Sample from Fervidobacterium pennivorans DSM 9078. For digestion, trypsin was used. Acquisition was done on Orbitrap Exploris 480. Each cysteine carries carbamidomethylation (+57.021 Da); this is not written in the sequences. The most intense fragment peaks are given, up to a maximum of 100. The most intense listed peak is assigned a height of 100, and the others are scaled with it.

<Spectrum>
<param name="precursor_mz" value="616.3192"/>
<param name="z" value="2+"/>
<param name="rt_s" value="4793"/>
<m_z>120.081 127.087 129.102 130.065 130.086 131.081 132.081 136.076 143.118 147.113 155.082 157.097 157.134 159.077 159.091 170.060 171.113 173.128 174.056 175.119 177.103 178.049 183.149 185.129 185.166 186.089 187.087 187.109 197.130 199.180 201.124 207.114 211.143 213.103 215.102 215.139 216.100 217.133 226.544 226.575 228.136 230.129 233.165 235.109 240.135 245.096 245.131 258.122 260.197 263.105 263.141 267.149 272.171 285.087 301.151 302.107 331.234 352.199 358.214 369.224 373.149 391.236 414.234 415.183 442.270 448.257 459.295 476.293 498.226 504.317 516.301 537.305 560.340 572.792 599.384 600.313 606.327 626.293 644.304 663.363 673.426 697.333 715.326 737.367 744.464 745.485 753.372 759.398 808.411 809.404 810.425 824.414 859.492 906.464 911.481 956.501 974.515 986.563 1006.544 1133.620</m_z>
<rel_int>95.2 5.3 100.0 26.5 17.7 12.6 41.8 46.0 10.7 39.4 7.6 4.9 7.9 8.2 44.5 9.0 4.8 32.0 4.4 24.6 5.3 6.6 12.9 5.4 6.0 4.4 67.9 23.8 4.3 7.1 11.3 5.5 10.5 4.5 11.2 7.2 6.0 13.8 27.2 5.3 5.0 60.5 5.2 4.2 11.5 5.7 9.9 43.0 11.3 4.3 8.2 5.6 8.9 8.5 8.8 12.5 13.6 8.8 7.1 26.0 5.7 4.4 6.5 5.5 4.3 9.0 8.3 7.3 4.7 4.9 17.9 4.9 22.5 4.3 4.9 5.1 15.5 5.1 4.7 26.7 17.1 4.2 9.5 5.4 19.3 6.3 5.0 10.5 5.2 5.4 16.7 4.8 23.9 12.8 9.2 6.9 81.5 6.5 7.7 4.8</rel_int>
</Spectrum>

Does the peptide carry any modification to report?
No, there is none to report.

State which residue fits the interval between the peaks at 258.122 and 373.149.
Peak-to-peak difference 115.027; matches aspartate (D), residue mass 115.027.

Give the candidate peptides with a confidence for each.
AWDDALTQALK [99%]

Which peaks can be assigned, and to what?
y1-18 (129.102), y9 (974.515), a2 (230.129), imm(W) (159.091), b2 (258.122), y1 (147.113), y8 (859.492), y5 (560.340), y7 (744.464), y1-17 (130.086), y6 (673.426), y3 (331.234), y2 (260.197), internal-TQA (301.151), y4 (459.295), y9-18 (956.501), internal-ALTQ (414.234), b3 (373.149), internal-DDAL (415.183), y4-17 (442.270)